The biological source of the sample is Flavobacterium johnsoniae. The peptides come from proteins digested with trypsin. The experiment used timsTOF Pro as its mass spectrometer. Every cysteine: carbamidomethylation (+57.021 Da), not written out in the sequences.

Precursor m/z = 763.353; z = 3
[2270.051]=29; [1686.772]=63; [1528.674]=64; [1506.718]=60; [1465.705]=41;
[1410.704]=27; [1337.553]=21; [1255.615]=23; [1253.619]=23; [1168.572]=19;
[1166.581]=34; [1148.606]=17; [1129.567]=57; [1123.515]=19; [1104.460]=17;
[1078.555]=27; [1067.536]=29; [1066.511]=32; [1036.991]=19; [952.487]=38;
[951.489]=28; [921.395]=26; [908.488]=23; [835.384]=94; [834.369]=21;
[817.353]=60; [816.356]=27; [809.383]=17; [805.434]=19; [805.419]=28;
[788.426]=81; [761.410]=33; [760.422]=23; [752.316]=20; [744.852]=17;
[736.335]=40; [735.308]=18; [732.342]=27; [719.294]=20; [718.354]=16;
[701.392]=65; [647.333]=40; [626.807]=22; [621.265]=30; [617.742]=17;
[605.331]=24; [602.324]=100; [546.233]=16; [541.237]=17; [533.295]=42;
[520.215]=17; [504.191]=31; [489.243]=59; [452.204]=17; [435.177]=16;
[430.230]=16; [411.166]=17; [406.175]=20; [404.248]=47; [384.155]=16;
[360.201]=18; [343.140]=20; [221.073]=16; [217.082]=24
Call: SGFNNTNVSEATDYSVLENAR
Match confidence: confident, 99%
Other contenders: none
Elemental formula: C95H146N28O38 | Calculated monoisotopic mass: 2287.0353 Da | Matched intensity: 32% | Bond coverage: 13 of 20 | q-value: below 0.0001 | Precursor neutral mass: 2287.037 Da | Order not fixed by the main ion series: S1-N4, E10-T12, N19-R21
Matched peaks:
[2270.051]=29 ?; [1686.772]=63 ?; [1528.674]=64 ?; [1506.718]=60 ?; [1465.705]=41 ?;
[1410.704]=27 ?; [1337.553]=21 b13; [1255.615]=23 ?; [1253.619]=23 ?; [1168.572]=19 ?;
[1166.581]=34 ?; [1148.606]=17 ?; [1129.567]=57 ?; [1123.515]=19 ?; [1104.460]=17 b11-NH3;
[1078.555]=27 ?; [1067.536]=29 ?; [1066.511]=32 y9; [1036.991]=19 ?; [952.487]=38 ?;
[951.489]=28 y8; [921.395]=26 b9; [908.488]=23 ?; [835.384]=94 ?; [834.369]=21 b8;
[817.353]=60 b8-NH3; [816.356]=27 b8-H2O; [809.383]=17 ?; [805.434]=19 ?; [805.419]=28 ?;
[788.426]=81 y7; [761.410]=33 ?; [760.422]=23 ?; [752.316]=20 ?; [744.852]=17 ?;
[736.335]=40 ?; [735.308]=18 b7; [732.342]=27 ?; [719.294]=20 ?; [718.354]=16 ?;
[701.392]=65 y6; [647.333]=40 ?; [626.807]=22 ?; [621.265]=30 b6; [617.742]=17 ?;
[605.331]=24 ?; [602.324]=100 y5; [546.233]=16 ?; [541.237]=17 ?; [533.295]=42 ?;
[520.215]=17 b5; [504.191]=31 ?; [489.243]=59 y4; [452.204]=17 ?; [435.177]=16 ?;
[430.230]=16 ?; [411.166]=17 ?; [406.175]=20 b4; [404.248]=47 ?; [384.155]=16 ?;
[360.201]=18 y3; [343.140]=20 ?; [221.073]=16 ?; [217.082]=24 ?
Probable co-eluting peptide: NGTSSGNFLNELSGK/2 at m/z 762.87, with y4 404.248, y5 533.295, y6 647.333, y7 760.422, y10 1078.555